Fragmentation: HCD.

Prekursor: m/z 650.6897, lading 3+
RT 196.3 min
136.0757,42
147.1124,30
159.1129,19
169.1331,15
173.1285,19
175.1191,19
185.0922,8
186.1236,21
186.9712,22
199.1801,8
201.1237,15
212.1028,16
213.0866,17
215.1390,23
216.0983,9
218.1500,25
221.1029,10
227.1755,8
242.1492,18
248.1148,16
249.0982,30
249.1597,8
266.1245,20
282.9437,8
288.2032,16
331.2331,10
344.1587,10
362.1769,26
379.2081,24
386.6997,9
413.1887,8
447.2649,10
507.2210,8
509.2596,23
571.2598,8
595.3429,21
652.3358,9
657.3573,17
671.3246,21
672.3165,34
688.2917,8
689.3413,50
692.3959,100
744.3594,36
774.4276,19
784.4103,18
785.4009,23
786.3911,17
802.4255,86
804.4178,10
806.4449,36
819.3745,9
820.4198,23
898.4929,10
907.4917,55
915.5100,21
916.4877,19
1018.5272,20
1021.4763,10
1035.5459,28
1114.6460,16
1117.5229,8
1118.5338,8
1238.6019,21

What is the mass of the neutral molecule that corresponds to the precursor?
Mass (neutral) 1949.047 Da, computed as (m/z − 1.00728) × 3.

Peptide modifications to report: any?
No, nothing to report.

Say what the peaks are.
mz,ion
147.1124,y1
218.1500,y2
331.2331,y3
595.3429,y5
692.3959,y6
806.4449,y7
907.4917,y8
1035.5459,y9
266.1245,b2
379.2081,b3
689.3413,b5
802.4255,b6
915.5100,b7
201.1237,y2-NH3
1018.5272,y9-NH3
248.1148,b2-H2O
249.0982,b2-NH3
362.1769,b3-NH3
671.3246,b5-H2O
672.3165,b5-NH3
784.4103,b6-H2O
785.4009,b6-NH3
774.4276,a6
199.1801,LL-CO internal
212.1028,NP internal
216.0983,TN internal
227.1755,LL internal
242.1492,LQ internal
344.1587,QTN internal
136.0757,imm. Y

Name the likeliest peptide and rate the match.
{"QHLFYLLQTNPTYLAK": "confident, 99%"}

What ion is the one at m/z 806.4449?
The m/z 806.4449 peak is y7, meaning the last 7 residues (NPTYLAK), charge 1+.

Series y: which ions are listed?
y1, y2, y3, y5, y6, y7, y8 and y9.